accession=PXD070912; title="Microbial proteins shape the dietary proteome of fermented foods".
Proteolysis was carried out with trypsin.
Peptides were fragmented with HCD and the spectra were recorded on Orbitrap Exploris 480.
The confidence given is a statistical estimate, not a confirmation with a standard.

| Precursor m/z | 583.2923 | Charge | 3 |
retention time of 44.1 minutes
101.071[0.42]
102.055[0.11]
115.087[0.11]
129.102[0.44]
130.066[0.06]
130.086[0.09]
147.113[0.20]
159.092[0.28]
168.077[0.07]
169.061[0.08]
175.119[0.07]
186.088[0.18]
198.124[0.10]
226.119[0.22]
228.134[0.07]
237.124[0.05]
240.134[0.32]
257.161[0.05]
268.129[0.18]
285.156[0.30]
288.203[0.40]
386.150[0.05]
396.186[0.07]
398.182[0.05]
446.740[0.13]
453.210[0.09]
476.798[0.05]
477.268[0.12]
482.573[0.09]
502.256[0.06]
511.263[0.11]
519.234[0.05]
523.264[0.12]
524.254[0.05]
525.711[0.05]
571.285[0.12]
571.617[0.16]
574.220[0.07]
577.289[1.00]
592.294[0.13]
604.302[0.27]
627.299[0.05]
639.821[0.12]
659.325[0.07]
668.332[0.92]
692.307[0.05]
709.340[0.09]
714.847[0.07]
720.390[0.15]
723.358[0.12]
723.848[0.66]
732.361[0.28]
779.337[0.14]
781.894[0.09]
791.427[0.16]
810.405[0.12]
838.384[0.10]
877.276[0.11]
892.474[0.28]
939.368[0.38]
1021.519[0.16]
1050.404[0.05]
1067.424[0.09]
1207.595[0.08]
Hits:
#1 QGVQGAWETAKDTTQK - confident
Calculated monoisotopic mass: 1746.8537 Da; Mass error: +0.8 ppm; Explained intensity: 73%; Observed mass: 1746.855 Da; Residues the ladder does not order: T13-Q15
Ion assignments:
101.071[0.42] (a(1))
102.055[0.11] (imm(E))
115.087[0.11] (unknown)
129.102[0.44] (y(1)-H2O)
130.066[0.06] (unknown)
130.086[0.09] (y(1)-NH3)
147.113[0.20] (y(1))
159.092[0.28] (imm(W))
168.077[0.07] (b(2)-H2O)
169.061[0.08] (b(2)-NH3)
175.119[0.07] (unknown)
186.088[0.18] (b(2))
198.124[0.10] (unknown)
226.119[0.22] (unknown)
228.134[0.07] (int VQ)
237.124[0.05] (unknown)
240.134[0.32] (unknown)
257.161[0.05] (a(3))
268.129[0.18] (b(3)-NH3)
285.156[0.30] (b(3))
288.203[0.40] (unknown)
386.150[0.05] (unknown)
396.186[0.07] (b(4)-NH3)
398.182[0.05] (unknown)
446.740[0.13] (y(8) 2+)
453.210[0.09] (b(5)-NH3)
476.798[0.05] (unknown)
477.268[0.12] (y(4))
482.573[0.09] (unknown)
502.256[0.06] (y(9)-H2O 2+)
511.263[0.11] (y(9) 2+)
519.234[0.05] (unknown)
523.264[0.12] (b(6)-H2O)
524.254[0.05] (unknown)
525.711[0.05] (unknown)
571.285[0.12] (unknown)
571.617[0.16] (unknown)
574.220[0.07] (unknown)
577.289[1.00] (p-H2O 3+)
592.294[0.13] (y(5))
604.302[0.27] (y(10) 2+)
627.299[0.05] (b(12)-H2O 2+)
639.821[0.12] (y(11) 2+)
659.325[0.07] (y(12)-H2O 2+)
668.332[0.92] (y(12) 2+)
692.307[0.05] (unknown)
709.340[0.09] (b(7)-H2O)
714.847[0.07] (unknown)
720.390[0.15] (y(6))
723.358[0.12] (y(13)-H2O 2+)
723.848[0.66] (y(13)-NH3 2+)
732.361[0.28] (y(13) 2+)
779.337[0.14] (unknown)
781.894[0.09] (y(14) 2+)
791.427[0.16] (y(7))
810.405[0.12] (y(15) 2+)
838.384[0.10] (b(8)-H2O)
877.276[0.11] (unknown)
892.474[0.28] (y(8))
939.368[0.38] (unknown)
1021.519[0.16] (y(9))
1050.404[0.05] (unknown)
1067.424[0.09] (unknown)
1207.595[0.08] (y(10))